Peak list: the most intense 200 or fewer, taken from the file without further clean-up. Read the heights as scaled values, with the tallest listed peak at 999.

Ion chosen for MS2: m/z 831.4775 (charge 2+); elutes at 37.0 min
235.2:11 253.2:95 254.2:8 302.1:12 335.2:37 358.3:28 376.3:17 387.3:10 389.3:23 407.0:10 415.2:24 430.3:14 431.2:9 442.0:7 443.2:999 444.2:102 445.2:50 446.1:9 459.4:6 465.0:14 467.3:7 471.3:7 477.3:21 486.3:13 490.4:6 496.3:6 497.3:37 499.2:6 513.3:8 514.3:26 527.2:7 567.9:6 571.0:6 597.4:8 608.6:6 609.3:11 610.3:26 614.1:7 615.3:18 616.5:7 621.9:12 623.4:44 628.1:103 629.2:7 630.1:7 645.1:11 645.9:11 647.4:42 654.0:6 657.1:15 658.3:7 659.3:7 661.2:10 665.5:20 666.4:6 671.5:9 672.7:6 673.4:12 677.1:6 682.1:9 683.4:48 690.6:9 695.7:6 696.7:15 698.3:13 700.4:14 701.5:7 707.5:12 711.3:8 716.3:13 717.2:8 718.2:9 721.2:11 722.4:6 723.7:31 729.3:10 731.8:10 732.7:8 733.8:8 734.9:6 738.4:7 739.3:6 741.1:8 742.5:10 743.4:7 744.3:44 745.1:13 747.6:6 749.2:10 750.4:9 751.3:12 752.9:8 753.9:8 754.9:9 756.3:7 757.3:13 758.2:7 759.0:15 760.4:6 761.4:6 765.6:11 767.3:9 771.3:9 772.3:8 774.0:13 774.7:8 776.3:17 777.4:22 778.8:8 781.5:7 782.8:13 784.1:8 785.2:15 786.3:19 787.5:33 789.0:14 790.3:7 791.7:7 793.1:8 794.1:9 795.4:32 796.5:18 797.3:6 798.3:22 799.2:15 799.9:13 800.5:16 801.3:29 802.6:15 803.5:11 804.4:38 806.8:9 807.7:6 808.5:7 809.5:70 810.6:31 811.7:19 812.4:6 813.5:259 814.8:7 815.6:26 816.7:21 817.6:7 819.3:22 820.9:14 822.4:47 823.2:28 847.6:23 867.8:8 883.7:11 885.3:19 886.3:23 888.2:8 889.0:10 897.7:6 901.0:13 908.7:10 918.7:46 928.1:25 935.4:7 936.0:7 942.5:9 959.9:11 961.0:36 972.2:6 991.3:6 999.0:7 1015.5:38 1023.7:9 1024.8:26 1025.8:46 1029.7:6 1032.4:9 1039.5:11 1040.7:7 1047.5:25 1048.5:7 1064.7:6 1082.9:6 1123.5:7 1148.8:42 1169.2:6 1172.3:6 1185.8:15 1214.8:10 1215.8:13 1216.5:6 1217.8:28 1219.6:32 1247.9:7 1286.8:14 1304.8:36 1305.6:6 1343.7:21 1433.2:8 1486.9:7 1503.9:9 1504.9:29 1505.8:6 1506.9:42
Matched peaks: 477.3 = y_2; 647.4 = y_3; 847.6 = y_5; 918.7 = y_6; 1047.5 = y_7; 1148.8 = y_8; 1304.8 = y_10; 415.2 = b_2; 514.3 = b_3; 744.3 = b_5; 815.6 = b_6; 886.3 = b_7; 1015.5 = b_8; 497.3 = b_3-NH3; 787.5 = a_6; 745.1 = b_5 13C; 1048.5 = y_7 13C; 1305.6 = y_10 13C
Proposed sequence: [TMT6plex]-QGVTEAAEK[Acetyl]TK[TMT6plex]
ID confidence: good
Competing matches: nothing close
Elemental formula: C66[13C]8H126N16[15N]2O24 | Calculated mass: 1660.9401 Da | Share of listed intensity explained: 12% | Backbone bonds with an ion: 9 of 10 | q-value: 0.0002 | Order not shown by the fragments: T10-K11

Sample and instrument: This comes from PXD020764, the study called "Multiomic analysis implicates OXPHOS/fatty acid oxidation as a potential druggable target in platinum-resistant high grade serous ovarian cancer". This sample is of Homo sapiens origin. Conditions of this sample: material: cells; health: high grade serous ovarian cancer; extract: acetyl-lysine peptide enrichment (acetylome); multiplexed conditions: cell line pairs (platinum-sensitive and resistant), carboplatin 8 h, 24 h or vehicle, plus bridge channel. Digestion protease: trypsin. Precursors were fragmented using CID; instrument: Orbitrap Fusion. Fragment tolerance: 0.5 m/z.